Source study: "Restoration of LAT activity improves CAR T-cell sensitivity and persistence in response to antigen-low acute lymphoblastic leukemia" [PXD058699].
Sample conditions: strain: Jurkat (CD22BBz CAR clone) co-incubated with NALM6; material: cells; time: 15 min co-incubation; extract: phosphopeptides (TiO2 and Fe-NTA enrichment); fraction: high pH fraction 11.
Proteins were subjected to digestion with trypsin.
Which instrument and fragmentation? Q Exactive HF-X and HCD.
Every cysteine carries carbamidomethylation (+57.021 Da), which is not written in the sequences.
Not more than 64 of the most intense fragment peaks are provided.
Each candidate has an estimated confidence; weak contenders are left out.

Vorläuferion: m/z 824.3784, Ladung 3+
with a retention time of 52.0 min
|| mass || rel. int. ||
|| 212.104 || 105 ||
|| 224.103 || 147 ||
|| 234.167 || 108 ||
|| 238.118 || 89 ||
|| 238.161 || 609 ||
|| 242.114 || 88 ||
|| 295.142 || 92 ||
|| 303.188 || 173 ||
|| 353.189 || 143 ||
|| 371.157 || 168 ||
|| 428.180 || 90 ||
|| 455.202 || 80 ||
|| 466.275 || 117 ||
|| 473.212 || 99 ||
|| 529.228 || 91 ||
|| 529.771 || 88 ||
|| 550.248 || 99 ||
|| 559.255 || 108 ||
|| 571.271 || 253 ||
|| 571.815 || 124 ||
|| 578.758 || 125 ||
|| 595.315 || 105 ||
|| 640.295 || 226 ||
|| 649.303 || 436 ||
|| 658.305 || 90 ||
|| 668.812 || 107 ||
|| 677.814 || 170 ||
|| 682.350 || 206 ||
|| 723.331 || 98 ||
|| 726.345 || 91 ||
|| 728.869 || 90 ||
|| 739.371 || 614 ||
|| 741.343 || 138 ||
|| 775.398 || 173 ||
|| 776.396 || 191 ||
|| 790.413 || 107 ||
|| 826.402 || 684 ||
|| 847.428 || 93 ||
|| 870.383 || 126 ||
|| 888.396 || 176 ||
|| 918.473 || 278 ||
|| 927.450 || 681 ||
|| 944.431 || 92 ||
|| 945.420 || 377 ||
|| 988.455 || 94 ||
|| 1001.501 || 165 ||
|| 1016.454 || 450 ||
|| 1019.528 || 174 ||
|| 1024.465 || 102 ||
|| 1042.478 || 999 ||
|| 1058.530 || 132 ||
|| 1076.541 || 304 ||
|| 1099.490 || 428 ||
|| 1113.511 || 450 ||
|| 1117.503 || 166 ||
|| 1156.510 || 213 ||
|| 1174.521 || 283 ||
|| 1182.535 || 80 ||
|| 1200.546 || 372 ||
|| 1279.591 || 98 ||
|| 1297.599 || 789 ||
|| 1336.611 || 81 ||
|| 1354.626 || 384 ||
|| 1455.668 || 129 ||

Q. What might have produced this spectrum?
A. R(+6.02)AS(+79.97)GLSTEGATGPSADTSGSELDGR(+6.02) [secure, 99%]

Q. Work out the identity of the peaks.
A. 224.103: internal GPS-H2O, 234.167: b2, 238.161: y2, 242.114: internal GPS, 303.188: b3-H3PO4, 353.189: y3, 371.157: internal PSAD, 466.275: y4, 473.212: b9++, 550.248: b11-H2O++, 559.255: b11++, 571.271: b5, 578.758: b12-H2O++, 595.315: y5, 640.295: b6-H2O, 649.303: y13++, 658.305: b6, 668.812: y14-H2O++, 677.814: y14++, 682.350: y6, 739.371: y7, 741.343: b7-H2O, 790.413: b8-H3PO4, 826.402: y8, 870.383: b8-H2O, 888.396: b8, 918.473: b10-H3PO4, 927.450: y9, 945.420: b9, 988.455: a10, 1016.454: b10, 1019.528: b11-H3PO4, 1024.465: y10-H2O, 1042.478: y10, 1076.541: b12-H3PO4, 1099.490: b11-H2O, 1113.511: y11, 1117.503: b11, 1156.510: b12-H2O, 1174.521: b12, 1182.535: y12-H2O, 1200.546: y12, 1279.591: y13-H2O, 1297.599: y13, 1336.611: y14-H2O, 1354.626: y14, 1455.668: y15

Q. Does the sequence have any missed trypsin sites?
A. It has none.

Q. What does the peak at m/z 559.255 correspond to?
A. The peak at m/z 559.255 is assigned to b11++, which represents the first 11 residues (RASGLSTEGAT), charge 2+.

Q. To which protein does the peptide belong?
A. Neuroepithelial cell-transforming gene 1 protein (NET1, Q7Z628), residues 19 to 43.